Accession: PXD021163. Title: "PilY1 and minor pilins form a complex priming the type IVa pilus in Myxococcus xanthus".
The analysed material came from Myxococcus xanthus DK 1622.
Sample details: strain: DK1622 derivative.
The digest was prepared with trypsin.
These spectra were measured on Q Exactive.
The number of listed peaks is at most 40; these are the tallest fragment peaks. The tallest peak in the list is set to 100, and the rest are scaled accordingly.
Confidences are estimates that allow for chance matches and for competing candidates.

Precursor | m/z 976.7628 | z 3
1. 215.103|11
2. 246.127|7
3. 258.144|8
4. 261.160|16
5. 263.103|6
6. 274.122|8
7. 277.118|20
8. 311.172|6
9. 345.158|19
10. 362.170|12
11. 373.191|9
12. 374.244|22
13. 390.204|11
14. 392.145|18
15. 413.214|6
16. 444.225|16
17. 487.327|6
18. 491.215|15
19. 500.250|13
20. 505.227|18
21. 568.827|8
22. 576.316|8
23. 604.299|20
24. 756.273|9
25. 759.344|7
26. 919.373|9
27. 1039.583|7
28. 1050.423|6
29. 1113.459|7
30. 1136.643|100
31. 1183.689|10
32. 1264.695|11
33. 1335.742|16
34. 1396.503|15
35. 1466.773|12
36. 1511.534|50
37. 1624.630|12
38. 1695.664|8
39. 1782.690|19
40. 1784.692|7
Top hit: VDFELVC[Carbamidomethyl]LAVSAIN[Deamidated]GC[Carbamidomethyl]EMC[Carbamidomethyl]MQSHEK - very high
Modified residues: carbamidomethylation on C7, deamidation on N14, carbamidomethylation on C16 and carbamidomethylation on C19; Precursor mass error: +1.2 ppm; Matched intensity: 54%; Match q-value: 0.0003; Protein: Alkyl hydroperoxide reductase AhpD (ahpD, Q1DC08); Protein positions: 119-143; Taxon: Myxococcus xanthus; Measured neutral mass: 2927.267 Da; Residues the ladder does not order: V1-D2, C7-V10, G15-E17, M20-Q21, H23-K25
Assignments: {"b_2": 215.103, "y_2-18": 258.144, "int C[Carbamidomethyl]LA": 345.158, "b_3": 362.170, "int LVC[Carbamidomethyl]": 373.191, "int FEL": 390.204, "int DFE": 392.145, "y_3": 413.214, "int VC[Carbamidomethyl]LA": 444.225, "b_4": 491.215, "y_4": 500.250, "int DFEL": 505.227, "b_5": 604.299, "y_12^2": 756.273, "y_6": 759.344, "y_7": 919.373, "y_8": 1050.423, "y_19^2": 1113.459, "y_11": 1396.503, "y_12": 1511.534, "y_13": 1624.630, "y_14": 1695.664, "y_15": 1782.690}